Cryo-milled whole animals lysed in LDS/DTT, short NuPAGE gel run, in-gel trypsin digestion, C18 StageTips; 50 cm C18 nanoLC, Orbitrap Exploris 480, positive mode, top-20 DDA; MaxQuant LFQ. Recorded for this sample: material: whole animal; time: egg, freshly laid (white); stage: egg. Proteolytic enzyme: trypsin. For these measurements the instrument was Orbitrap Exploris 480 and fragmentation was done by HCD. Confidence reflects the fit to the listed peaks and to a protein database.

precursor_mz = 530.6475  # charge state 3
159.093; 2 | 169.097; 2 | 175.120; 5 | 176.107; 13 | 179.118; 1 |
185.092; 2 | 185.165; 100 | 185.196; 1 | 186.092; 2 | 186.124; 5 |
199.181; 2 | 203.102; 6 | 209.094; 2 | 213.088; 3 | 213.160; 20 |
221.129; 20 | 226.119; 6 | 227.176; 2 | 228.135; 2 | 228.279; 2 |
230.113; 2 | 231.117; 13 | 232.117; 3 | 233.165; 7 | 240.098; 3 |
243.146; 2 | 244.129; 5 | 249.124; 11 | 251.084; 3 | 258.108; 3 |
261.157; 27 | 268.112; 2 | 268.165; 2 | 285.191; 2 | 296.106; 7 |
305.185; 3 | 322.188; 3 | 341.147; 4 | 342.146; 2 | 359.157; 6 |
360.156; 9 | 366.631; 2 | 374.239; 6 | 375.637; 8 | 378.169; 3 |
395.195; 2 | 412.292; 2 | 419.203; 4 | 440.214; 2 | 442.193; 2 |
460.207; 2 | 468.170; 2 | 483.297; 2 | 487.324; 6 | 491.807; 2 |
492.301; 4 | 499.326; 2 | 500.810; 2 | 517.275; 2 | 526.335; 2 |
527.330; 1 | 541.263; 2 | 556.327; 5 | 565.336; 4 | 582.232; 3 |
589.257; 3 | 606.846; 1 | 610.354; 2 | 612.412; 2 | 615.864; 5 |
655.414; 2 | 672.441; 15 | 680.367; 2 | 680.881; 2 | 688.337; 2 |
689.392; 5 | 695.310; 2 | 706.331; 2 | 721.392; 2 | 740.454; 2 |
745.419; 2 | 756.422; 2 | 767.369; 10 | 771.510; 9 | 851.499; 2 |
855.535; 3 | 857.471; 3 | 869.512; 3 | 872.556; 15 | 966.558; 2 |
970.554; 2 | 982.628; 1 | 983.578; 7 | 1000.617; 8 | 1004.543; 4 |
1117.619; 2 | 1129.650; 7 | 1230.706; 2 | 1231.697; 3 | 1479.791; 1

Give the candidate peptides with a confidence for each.
  VIFTEQTVK[+57.0215]LINK: 90%

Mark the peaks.
185.165 is a2 | 261.157 is y2 | 213.160 is b2 | 221.129 is internal FT-CO | 872.556 is y7 | 672.441 is y5 | 249.124 is internal FT | 771.510 is y6 | 360.156 is internal FTE-H2O | 1000.617 is y8 | 1129.650 is y9 | 983.578 is y8-NH3 | 374.239 is y3 | 487.324 is y4 | 359.157 is internal TEQ | 244.129 is y2-NH3 | 615.864 is y10^2 | 689.392 is y11^2 | 556.327 is y9-H2O^2 | 341.147 is internal TEQ-H2O | 492.301 is y8-NH3^2 | 565.336 is y9^2 | 258.108 is internal EQ | 240.098 is internal EQ-H2O | 378.169 is internal FTE | 855.535 is y7-NH3 | 491.807 is y8-H2O^2 | 499.326 is internal TVK[+57.0215]L | 243.146 is y2-H2O | 460.207 is internal TEQT | 1230.706 is y10 | 412.292 is internal K[+57.0215]LI | 526.335 is internal K[+57.0215]LIN | 500.810 is y8^2 | 228.135 is internal IN | 230.113 is internal QT | 285.191 is internal VK[+57.0215] | 227.176 is internal LI | 655.414 is y5-NH3 | 199.181 is internal LI-CO | 680.881 is y11-NH3^2 | 606.846 is y10-H2O^2

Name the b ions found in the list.
b2.

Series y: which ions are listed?
y2, y3, y4, y5, y6, y7, y8, y9, y10 and y11.